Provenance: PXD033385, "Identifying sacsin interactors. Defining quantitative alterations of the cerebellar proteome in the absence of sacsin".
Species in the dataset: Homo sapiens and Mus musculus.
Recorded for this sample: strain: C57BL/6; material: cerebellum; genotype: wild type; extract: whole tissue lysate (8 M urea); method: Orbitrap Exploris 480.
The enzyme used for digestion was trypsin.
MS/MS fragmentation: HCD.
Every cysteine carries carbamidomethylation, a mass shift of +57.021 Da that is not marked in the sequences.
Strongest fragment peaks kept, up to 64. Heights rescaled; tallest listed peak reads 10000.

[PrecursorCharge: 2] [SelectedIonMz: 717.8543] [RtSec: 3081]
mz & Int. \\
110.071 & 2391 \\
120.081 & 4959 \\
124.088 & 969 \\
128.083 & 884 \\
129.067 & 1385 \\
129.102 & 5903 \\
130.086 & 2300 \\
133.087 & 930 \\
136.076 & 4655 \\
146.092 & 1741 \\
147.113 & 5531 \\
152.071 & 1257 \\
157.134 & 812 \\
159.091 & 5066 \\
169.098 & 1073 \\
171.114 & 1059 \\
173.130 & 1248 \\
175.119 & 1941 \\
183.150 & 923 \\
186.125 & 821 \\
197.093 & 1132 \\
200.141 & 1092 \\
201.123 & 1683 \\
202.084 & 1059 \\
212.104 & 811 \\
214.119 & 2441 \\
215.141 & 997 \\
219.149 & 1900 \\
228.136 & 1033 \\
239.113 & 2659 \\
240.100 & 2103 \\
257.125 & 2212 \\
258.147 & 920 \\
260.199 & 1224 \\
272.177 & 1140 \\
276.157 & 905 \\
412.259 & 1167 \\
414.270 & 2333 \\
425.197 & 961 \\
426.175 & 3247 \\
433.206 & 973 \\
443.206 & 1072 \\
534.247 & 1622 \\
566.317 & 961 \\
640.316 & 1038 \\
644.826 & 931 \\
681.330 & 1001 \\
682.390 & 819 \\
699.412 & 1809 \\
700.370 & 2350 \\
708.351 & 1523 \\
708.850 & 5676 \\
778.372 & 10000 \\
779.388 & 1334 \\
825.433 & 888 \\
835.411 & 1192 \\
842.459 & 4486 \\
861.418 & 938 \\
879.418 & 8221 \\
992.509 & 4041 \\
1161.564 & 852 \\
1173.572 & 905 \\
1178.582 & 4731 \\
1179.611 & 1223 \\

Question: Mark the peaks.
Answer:
ion	m/z
y7	778.372
y8	879.418
y1-H2O	129.102
parent-H2O++	708.850
y1	147.113
W immonium	159.091
F immonium	120.081
y10	1178.582
y9	992.509
b3-NH3	426.175
b2-H2O	239.113
y1-NH3	130.086
b2	257.125
b2-NH3	240.100
y5	534.247
b3	443.206
b5-NH3	640.316
y6	681.330
internal IT	215.141
y4	433.206
b3-H2O	425.197
y8-H2O	861.418
y11-H2O++	644.826
b10	1173.572
y10-NH3	1161.564

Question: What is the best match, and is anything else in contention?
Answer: QQWITPFTNGDK
Match confidence: 0.99
Also possible: none found